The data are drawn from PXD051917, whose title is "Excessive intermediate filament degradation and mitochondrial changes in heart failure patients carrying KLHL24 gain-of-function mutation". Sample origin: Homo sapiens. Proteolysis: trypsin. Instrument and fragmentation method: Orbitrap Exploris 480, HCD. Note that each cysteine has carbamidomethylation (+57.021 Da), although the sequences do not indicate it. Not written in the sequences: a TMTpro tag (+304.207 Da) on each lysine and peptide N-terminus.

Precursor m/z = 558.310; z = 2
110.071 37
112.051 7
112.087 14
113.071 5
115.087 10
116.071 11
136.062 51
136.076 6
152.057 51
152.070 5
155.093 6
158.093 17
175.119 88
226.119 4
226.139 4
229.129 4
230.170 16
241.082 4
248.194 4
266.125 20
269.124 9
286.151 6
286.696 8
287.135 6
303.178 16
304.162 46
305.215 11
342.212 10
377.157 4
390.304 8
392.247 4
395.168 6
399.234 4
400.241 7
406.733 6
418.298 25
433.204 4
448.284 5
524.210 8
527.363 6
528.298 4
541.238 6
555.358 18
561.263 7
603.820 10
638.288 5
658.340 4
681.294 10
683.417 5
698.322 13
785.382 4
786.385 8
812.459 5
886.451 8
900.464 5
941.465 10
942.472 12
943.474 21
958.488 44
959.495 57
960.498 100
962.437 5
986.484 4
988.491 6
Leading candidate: IHADAER
Confidence: medium
Alternative assignments: IHAADER (very low)
These differ by one swap of neighbours.
Fragment matches (top candidate):
- 110.07: imm H
- 112.09: imm R-NH3
- 158.09: y1-NH3
- 175.12: y1
- 286.15: y2-H2O
- 287.14: y2-NH3
- 304.16: y2
- 305.22: tag ion
- 390.30: a1
- 395.17: internal-HADA
- 406.73: b5++
- 418.30: b1
- 527.36: a2
- 555.36: b2
- 561.26: y5
- 681.29: y6-NH3
- 698.32: y6
- 812.46: b5